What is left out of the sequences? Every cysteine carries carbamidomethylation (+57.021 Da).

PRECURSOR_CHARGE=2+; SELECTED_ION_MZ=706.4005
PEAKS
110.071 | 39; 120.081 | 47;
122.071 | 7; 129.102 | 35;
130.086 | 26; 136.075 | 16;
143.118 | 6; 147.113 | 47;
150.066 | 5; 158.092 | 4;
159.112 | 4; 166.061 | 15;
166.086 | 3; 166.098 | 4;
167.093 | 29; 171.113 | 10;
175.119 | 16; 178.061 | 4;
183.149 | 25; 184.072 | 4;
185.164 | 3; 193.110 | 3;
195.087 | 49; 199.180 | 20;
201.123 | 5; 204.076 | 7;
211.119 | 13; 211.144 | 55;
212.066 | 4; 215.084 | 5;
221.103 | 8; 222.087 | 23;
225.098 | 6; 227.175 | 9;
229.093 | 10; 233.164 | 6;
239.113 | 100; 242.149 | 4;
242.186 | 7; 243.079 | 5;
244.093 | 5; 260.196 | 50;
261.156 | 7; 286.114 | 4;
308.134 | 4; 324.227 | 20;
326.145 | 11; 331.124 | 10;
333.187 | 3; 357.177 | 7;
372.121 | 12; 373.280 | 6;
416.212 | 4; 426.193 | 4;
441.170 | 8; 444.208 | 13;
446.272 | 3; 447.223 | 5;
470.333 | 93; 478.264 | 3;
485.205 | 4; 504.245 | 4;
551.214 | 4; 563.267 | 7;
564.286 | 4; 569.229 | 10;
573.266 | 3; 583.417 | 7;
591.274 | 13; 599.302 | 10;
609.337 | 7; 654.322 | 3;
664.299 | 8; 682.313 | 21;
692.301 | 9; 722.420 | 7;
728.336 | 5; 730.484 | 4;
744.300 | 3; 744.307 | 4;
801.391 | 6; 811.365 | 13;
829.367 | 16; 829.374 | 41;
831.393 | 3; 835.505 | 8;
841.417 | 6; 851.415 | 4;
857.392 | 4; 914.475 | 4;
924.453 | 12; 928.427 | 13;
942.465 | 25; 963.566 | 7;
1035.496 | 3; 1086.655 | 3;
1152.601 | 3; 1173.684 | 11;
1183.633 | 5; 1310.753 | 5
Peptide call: THSDQLFIPLIK (near certain, 99%)
Modifications: none; Formula: C66H106N16O18; Mass error: -0.5 ppm; Intensity explained: 66%; Precursor neutral mass: 1410.786 Da
Peak identities:
147.113,y1
260.196,y2
373.280,y3
470.333,y4
583.417,y5
730.484,y6
1086.655,y9
1173.684,y10
1310.753,y11
239.113,b2
326.145,b3
441.170,b4
569.229,b5
682.313,b6
829.374,b7
942.465,b8
1152.601,b10
129.102,y1-18
130.086,y1-17
242.186,y2-18
221.103,b2-18
308.134,b3-18
551.214,b5-18
664.299,b6-18
811.365,b7-18
924.453,b8-18
211.119,a2
654.322,a6
801.391,a7
914.475,a8
183.149,int(IP-28)
199.180,int(LI-28)
211.144,int(IP)
225.098,int(HS)
227.175,int(LI)
242.149,int(QL)
244.093,int(DQ)
324.227,int(IPL)
331.124,int(SDQ)
357.177,int(DQL)
444.208,int(SDQL)
504.245,int(DQLF)
110.071,imm. H
120.081,imm. F

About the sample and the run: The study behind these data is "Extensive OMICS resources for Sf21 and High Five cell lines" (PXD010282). Species listed for the study: Spodoptera frugiperda and Trichoplusia ni. Conditions of this sample: strain: Sf21; material: cells; extract: tryptic peptides, high pH reversed-phase prefractionated; method: MaxQuant Andromeda peak list, HCD FTMS. enzyme=trypsin. Where isotope peaks gave a fragment's charge, it was converted to its singly charged m/z.